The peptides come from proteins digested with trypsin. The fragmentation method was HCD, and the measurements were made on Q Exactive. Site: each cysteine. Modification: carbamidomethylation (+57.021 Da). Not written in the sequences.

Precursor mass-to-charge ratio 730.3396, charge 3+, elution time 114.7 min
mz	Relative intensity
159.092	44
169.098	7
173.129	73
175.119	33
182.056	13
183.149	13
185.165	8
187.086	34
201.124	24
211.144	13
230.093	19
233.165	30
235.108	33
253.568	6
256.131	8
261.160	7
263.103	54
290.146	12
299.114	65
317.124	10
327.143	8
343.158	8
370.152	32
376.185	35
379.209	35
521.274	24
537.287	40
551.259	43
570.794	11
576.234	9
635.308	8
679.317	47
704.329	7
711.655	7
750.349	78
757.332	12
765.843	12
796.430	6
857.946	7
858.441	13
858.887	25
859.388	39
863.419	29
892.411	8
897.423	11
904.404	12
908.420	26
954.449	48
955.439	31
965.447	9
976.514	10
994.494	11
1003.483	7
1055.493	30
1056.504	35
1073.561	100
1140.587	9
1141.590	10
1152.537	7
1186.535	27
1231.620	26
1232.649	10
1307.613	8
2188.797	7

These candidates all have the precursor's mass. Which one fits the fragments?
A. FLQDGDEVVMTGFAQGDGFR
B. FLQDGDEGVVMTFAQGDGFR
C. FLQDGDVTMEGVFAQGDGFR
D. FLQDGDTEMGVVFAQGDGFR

FLQDGDEVVMTGFAQGDGFR, labeled A. Matching b and y ions: 12 for A, 7 for B, 7 for C and 7 for D.

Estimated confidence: firm, 99%
Fragment annotation: {"y1": 175.119, "a2": 233.165, "b2": 261.160, "y3": 379.209, "y5": 551.259, "y6": 679.317, "y7": 750.349, "y8": 897.423, "b8": 904.404, "y9": 954.449, "b9": 1003.483, "y10": 1055.493, "y10 M+1": 1056.504, "y11": 1186.535}